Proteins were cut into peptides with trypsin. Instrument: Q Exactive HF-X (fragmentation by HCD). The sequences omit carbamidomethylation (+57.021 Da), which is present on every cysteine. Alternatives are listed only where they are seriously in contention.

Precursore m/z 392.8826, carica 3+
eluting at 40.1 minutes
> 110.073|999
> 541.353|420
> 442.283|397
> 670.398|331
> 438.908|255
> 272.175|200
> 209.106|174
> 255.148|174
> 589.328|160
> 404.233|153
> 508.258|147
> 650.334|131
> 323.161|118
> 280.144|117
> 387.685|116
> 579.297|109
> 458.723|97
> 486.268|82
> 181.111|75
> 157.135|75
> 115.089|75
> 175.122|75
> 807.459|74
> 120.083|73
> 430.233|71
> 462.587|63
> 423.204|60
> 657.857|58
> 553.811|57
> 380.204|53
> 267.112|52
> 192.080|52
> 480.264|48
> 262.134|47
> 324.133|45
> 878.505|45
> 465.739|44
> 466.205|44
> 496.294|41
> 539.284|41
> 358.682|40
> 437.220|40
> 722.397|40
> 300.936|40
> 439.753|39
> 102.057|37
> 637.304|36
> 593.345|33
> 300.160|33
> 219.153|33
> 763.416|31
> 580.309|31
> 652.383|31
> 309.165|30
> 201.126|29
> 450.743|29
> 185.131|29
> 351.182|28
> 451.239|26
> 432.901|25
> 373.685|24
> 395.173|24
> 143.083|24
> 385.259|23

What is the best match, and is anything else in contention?
VFAHEFTGIR (prob. 99%)

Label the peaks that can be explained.
ion	m/z
y_1	175.12
y_5	593.35
y_6	722.40
y_7++	430.23
y_8++	465.74
y_9++	539.28
a_2	219.15
E immonium	102.06
H immonium	110.07
F immonium	120.08
Further peaks fit a co-eluting peptide: LAAHADLAHEVGIPR [z=4] - b_2 185.13, y_2 272.18, y_3 385.26, y_4 442.28, y_5 541.35, b_6 579.30, y_6 670.40, b_8 763.42, y_7 807.46